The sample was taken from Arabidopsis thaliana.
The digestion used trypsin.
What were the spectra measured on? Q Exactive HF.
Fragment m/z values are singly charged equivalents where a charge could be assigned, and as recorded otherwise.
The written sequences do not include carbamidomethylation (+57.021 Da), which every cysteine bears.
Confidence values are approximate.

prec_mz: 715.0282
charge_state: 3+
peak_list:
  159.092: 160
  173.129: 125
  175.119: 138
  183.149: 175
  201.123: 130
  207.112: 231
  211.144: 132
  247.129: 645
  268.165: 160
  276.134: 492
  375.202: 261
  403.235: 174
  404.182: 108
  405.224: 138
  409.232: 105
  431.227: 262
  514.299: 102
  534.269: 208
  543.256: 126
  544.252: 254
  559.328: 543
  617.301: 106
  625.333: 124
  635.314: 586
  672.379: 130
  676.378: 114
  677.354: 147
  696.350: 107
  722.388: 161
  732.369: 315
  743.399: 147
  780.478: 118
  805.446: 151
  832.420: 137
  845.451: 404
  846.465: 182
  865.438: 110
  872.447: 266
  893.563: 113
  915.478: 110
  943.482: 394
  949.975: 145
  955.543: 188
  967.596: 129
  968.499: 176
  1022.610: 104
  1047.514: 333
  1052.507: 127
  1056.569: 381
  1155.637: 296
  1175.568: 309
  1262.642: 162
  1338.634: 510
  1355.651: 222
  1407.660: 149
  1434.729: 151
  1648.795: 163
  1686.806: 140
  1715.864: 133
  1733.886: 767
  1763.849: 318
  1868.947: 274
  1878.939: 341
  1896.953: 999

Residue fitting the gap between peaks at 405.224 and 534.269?
gap=129.045; residue=glutamate (E); residue mass=129.043

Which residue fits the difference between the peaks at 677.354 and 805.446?
The gap equals 128.092 and corresponds to lysine (K), which has a residue mass of 128.095.

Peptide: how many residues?
Length: 19 residues.

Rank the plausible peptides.
GPLHETPISDQYKPLGYLD
Assignment confidence: 0.99

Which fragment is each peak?
int. IS-CO 173.129
int. PL-CO 183.149
int. IS 201.123
int. PL 211.144
y2 247.129
b3 268.165
b4 405.224
int. PLGY 431.227
b5 534.269
b6-H2O 617.301
b6 635.314
y6 677.354
b7 732.369
y7 805.446
b8 845.451
b10 1047.514
b11 1175.568
b12 1338.634
b16-H2O 1715.864
b16 1733.886
a17 1868.947
b17-H2O 1878.939
b17 1896.953

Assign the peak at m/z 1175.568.
The signal at m/z 1175.568 corresponds to b11, namely the first 11 residues (GPLHETPISDQ), charge 1+.